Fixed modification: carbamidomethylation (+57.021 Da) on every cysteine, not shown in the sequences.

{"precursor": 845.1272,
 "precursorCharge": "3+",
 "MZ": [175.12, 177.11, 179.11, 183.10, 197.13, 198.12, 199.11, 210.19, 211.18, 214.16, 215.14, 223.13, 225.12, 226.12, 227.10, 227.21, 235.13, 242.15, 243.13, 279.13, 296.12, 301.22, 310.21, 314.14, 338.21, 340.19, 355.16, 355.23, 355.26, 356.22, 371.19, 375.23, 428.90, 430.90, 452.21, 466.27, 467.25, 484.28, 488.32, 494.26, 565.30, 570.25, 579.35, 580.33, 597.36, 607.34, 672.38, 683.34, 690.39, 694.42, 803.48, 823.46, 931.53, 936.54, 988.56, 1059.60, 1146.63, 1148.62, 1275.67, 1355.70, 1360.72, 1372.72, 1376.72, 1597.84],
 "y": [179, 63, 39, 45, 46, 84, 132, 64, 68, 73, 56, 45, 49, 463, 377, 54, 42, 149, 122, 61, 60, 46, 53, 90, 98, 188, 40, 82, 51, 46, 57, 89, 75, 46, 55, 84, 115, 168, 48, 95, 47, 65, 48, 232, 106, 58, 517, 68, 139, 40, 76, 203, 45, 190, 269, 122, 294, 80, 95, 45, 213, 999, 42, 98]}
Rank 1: QLIELPELPQPESAGQLW(+15.99)LTVR
How sure: 0.90
Mods: oxidation on W18; Formula: C115H185N29O35; Theoretical neutral mass: 2532.3588 Da; Precursor error: +0.4 ppm; Matched intensity: 79%; From protein: Beta-galactosidase (lacZ, P00722); Protein positions: 679-700; Neutral mass: 2532.360 Da
Peak annotations:
y1	175.12
int. LT-18	197.13
int. PQ-28	198.12
int. PE-28	199.11
a2	214.16
int. LT	215.14
b2-17	225.12
int. PQ	226.12
int. PE	227.10
b2	242.15
int. IE	243.13
int. PES-18	296.12
int. PES	314.14
b3-17	338.21
int. ELP	340.19
int. QPE	355.16
b3	355.23
int. LIE	356.22
y3	375.23
int. PQPE	452.21
b4-17	467.25
b4	484.28
y4	488.32
y10-17^2	565.30
int. PESAGQ	570.25
b5-18	579.35
b5	597.36
y5-18	672.38
y5	690.39
b6	694.42
y6	803.48
b7	823.46
y7	931.53
b8	936.54
y8	988.56
y9	1059.60
y10	1146.63
y11	1275.67
y12-17	1355.70
y12	1372.72
y14	1597.84

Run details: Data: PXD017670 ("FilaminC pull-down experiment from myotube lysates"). Species listed for the study: Homo sapiens and Mus musculus. Conditions of this sample: strain: C2 myotubes; material: myotube lysate pull-down eluate (gel band). Proteins were cut into peptides with trypsin. MS instrument: Q Exactive. These are deconvoluted peaks, so an ion of higher charge, the precursor included, can appear at its 1+ m/z.